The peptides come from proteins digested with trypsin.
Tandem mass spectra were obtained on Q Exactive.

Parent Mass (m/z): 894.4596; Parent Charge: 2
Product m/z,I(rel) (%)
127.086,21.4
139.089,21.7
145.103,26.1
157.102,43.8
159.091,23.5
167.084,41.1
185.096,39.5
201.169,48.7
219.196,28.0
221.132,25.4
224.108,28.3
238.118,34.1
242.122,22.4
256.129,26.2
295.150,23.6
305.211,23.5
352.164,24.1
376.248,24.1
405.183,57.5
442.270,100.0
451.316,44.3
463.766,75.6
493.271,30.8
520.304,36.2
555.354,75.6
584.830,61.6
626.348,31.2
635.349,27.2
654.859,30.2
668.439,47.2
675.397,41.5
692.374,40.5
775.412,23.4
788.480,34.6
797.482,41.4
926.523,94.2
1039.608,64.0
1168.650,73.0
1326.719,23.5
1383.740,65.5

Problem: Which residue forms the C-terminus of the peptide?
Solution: Methionine, i.e. M.

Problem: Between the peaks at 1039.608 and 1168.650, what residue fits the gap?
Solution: The residue matching the gap of 129.042 is glutamate (E), residue mass 129.043.

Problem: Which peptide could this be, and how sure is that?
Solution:
1. (itraq8)-HILEEIETGGPSAM (99%)

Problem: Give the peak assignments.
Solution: b1 442.270 | b5 926.523 | b2 555.354 | b7 1168.650 | b10 1383.740 | b6 1039.608 | b7²⁺ 584.830 | y4 405.183 | b3 668.439 | b4 797.482 | b10²⁺ 692.374 | int(PSA-H2O) 238.118 | b8-H2O²⁺ 626.348 | b9-H2O²⁺ 654.859 | b8²⁺ 635.349 | int(PSA) 256.129 | intact tag 305.211 | b9 1326.719 | b12-H2O²⁺ 775.412

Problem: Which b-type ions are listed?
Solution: b1, b2, b3, b4, b5, b6, b7, b8, b9 and b10.

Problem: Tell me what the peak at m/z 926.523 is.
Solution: The annotation at m/z 926.523 is b5, which stands for the first 5 residues (HILEE), charge 1+.

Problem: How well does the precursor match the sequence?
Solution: The computed m/z is 894.4612; the error is therefore -1.8 ppm.